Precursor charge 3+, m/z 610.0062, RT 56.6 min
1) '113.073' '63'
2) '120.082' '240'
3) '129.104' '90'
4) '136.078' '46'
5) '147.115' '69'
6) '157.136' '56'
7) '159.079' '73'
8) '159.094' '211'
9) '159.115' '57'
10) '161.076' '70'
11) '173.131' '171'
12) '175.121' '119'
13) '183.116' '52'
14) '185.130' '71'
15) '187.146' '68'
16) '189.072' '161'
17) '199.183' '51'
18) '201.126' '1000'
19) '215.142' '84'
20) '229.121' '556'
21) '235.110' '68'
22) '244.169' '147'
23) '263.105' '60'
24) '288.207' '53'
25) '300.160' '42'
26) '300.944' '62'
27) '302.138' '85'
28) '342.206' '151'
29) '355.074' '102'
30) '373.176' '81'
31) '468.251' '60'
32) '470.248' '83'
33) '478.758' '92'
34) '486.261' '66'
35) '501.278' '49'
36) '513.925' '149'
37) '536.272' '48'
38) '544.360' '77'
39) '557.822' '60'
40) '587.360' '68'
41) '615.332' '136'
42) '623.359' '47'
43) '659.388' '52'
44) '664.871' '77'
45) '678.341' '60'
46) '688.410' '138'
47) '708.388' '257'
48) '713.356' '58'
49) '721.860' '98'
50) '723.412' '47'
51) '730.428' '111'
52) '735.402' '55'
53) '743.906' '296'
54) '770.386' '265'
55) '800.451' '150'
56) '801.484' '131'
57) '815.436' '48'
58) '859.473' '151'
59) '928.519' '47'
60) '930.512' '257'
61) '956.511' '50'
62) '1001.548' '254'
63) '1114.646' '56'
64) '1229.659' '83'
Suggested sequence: DLLASVDLAAEADQLKR
Assignment confidence: confident
Calculated monoisotopic mass: 1826.9738 Da
Mass error: +12.6 ppm
Intensity explained: 54%
Bonds covered: 13 of 16
Measured neutral mass: 1826.997 Da
Peaks accounted for: 157.136 -> int. LA-CO; 159.079 -> int. AS; 175.121 -> y1; 185.130 -> int. LA; 201.126 -> a2; 229.121 -> b2; 300.160 -> int. DLA; 302.138 -> int. SVD; 342.206 -> b3; 373.176 -> int. ASVD; 501.278 -> y9(2+); 544.360 -> y4; 557.822 -> y10(2+); 615.332 -> y11(2+); 659.388 -> y5; 664.871 -> y12(2+); 708.388 -> y13(2+); 730.428 -> y6; 743.906 -> y14(2+); 800.451 -> y15(2+); 859.473 -> y7; 930.512 -> y8; 1001.548 -> y9; 1229.659 -> y11

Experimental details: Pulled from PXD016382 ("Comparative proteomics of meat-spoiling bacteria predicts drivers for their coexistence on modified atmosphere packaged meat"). Proteins were subjected to digestion with trypsin. Fragmentation by HCD; spectra measured on Q Exactive HF-X.